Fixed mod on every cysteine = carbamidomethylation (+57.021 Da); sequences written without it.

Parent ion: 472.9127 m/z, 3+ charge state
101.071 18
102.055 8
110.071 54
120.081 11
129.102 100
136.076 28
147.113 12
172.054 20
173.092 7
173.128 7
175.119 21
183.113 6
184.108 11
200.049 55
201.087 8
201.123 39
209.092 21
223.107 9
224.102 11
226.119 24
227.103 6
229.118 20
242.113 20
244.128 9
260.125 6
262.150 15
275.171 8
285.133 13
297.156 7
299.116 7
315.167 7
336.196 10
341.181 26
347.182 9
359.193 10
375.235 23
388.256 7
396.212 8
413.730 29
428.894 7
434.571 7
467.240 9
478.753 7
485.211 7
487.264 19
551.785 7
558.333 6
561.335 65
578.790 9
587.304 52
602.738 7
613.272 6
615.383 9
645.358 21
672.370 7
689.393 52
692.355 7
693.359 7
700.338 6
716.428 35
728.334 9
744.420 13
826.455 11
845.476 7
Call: N(+0.98)KAEFHQSVISR
Confidence: 0.99
Mods: deamidation on N1
Molecular formula: C61H97N19O20
Precursor mass error: +0.4 ppm
Share of listed intensity explained: 53%
Protein match: Desmoglein-3 (DSG3, P32926)
Taxon: Homo sapiens
Observed mass: 1415.716 Da
Order taken from the database: S8-V9
Labelled peaks: 101.071 imm Q; 102.055 imm E; 110.071 imm H; 120.081 imm F; 173.092 int AE-CO; 173.128 int IS-CO; 175.119 y1; 183.113 int IS-H2O; 201.087 int AE; 201.123 int IS; 226.119 b2-H2O; 227.103 b2-NH3; 244.128 b2; 262.150 y2; 285.133 int FH; 297.156 b3-H2O; 315.167 b3; 336.196 y6-H2O^2; 375.235 y3; 413.730 y7^2; 434.571 y11^3; 467.240 p-NH3^3; 478.753 y8-NH3^2; 485.211 int AEFH; 487.264 y8^2; 551.785 y9^2; 561.335 y5; 578.790 y10-NH3^2; 587.304 y10^2; 672.370 y6-NH3; 689.393 y6; 700.338 a6; 728.334 b6; 826.455 y7

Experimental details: This sample is of Homo sapiens origin. Recorded for this sample: material: serum antibodies; extract: desmoglein affinity-purified (bound) fraction; method: LC-MS/MS, Q Exactive Plus. For digestion, trypsin was used. Fragmentation | HCD.